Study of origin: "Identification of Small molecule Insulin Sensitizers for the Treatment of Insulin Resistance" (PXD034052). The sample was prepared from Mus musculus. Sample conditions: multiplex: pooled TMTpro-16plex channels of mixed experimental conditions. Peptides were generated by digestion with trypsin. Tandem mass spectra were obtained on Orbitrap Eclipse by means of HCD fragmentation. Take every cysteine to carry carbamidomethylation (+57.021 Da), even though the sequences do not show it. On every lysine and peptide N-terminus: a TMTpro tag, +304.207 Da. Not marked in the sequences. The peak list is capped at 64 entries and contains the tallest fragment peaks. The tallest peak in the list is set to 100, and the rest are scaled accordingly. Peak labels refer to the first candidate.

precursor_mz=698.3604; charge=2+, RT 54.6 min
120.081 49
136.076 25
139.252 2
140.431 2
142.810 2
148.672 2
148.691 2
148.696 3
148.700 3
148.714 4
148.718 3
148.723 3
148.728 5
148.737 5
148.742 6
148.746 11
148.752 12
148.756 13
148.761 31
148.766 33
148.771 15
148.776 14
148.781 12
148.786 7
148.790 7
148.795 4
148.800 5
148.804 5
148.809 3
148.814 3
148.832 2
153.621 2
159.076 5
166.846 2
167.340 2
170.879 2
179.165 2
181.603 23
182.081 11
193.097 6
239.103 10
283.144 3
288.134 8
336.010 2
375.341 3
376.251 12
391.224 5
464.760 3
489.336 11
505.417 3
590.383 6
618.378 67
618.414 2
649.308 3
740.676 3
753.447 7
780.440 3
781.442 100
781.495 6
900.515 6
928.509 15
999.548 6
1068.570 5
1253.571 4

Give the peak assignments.
mz,ion
120.08,imm(F)
136.08,imm(Y)
159.08,internal-AS
182.08,y1
239.10,y2
376.25,b1
489.34,b2
590.38,a3
618.38,b3
753.45,a4
781.44,b4
900.52,a5
928.51,b5
999.55,b6
1068.57,b7-H2O

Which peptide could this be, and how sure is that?
ALEYFASAGY
How sure: very strong, 99%
Not ruled out: n/a

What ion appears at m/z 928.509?
Ion: b5. m/z: 928.509. Corresponds to the first 5 residues (ALEYF), charge 1+.

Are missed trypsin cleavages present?
No missed cleavages.

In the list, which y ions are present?
y1 and y2.